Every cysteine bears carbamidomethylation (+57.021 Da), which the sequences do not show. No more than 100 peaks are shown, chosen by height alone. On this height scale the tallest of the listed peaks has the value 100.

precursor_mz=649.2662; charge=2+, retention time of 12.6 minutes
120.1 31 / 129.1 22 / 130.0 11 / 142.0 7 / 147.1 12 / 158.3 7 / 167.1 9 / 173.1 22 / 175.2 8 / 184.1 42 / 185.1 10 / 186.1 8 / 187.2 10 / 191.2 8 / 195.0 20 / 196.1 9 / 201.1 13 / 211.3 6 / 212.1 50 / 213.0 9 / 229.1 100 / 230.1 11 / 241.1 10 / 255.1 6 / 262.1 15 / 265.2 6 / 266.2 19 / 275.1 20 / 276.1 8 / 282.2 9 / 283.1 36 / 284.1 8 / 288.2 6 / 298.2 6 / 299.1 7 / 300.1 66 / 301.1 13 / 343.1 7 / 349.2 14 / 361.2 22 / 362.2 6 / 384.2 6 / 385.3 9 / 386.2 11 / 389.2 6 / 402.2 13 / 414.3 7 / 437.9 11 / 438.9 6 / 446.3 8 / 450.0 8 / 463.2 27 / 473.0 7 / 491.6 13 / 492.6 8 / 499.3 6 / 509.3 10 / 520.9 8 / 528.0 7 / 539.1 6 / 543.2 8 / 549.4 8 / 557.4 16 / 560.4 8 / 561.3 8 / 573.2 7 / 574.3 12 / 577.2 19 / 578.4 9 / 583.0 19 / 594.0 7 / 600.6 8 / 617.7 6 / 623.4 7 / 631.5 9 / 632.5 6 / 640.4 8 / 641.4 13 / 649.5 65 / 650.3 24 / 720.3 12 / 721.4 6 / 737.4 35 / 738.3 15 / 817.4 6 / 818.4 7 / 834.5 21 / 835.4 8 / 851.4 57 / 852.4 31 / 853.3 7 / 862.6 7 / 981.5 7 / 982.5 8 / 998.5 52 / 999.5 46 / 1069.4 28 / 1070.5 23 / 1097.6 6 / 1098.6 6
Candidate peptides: {"NNAFNCNNSDK": "high"}
Mods: only the fixed ones | Chemical formula: C50H76N18O21S | Share of listed intensity explained: 47% | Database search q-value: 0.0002 | Observed mass: 1296.518 Da
Peak annotations: 120.1: imm(F) | 129.1: y1-H2O | 147.1: y1 | 201.1: a2 | 212.1: b2-NH3 | 229.1: b2 | 262.1: y2 | 282.2: b3-H2O | 283.1: b3-NH3 | 300.1: b3 | 349.2: y3 | 446.3: y4-NH3 | 463.2: y4 | 543.2: b5-H2O | 577.2: y5 | 578.4: y5 iso1 | 640.4: precursor-H2O(2+) | 720.3: y6-NH3 | 737.4: y6 | 738.3: y6 iso1 | 817.4: b7-H2O | 818.4: b7-NH3 | 851.4: y7 | 852.4: y7 iso1 | 981.5: y8-NH3 | 998.5: y8 | 1069.4: y9 | 1070.5: y9 iso1

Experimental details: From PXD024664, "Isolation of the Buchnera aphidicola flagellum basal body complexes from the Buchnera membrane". This sample is of Buchnera aphidicola str. APS (Acyrthosiphon pisum) origin. Sample conditions: strain: APS (symbiont of Acyrthosiphon pisum); material: Buchnera cells isolated from pea aphids; host: Acyrthosiphon pisum line LSR1, 4th instar. Proteins were digested with trypsin. Recorded on Orbitrap Fusion. The fragment scans are low resolution (about ±0.5 m/z).